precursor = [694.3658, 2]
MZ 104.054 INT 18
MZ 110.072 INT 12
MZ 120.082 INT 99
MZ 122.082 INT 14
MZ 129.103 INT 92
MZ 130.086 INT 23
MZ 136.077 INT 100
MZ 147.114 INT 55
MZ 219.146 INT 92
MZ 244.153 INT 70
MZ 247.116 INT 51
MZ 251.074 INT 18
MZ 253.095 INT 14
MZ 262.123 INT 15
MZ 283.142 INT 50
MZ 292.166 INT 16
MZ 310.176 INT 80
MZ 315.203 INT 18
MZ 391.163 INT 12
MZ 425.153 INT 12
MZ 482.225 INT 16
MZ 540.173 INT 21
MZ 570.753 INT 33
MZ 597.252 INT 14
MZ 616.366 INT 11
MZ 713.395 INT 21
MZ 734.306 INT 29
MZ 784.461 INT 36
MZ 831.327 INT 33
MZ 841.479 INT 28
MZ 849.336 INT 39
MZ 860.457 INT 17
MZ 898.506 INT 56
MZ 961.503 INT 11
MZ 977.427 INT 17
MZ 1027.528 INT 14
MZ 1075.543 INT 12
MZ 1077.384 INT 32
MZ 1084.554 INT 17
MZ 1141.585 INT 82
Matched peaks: y1 (147.114) | y3 (315.203) | y6 (616.366) | y8 (784.461) | y9 (841.479) | y10 (898.506) | y11 (1027.528) | y12 (1084.554) | y13 (1141.585) | y1-H2O (129.103) | y1-NH3 (130.086) | a2 (219.146) | internal GGPA (283.142) | internal FGGE (391.163) | imm. F (120.082)
Top hit: VFGGEGGPASTLAPK - 0.99
Chemical formula: C62H98N16O20; Theoretical neutral mass: 1386.7143 Da; Precursor mass error: +2.0 ppm; Matched intensity: 49%; Bonds covered: 9 of 14; Species: Paramecium tetraurelia; Order taken from the database: V1-F2, P8-A9, S10-L12, A13-P14

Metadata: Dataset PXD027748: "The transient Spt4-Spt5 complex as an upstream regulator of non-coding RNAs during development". In terms of species, the sample is from Paramecium tetraurelia. Recorded for this sample: material: whole-cell extract; time: beginning of sexual cycle (meiosis); medium: WGP medium, then starved; extract: anti-FLAG immunoprecipitate. The sample was digested using trypsin. MS/MS acquired on Q Exactive.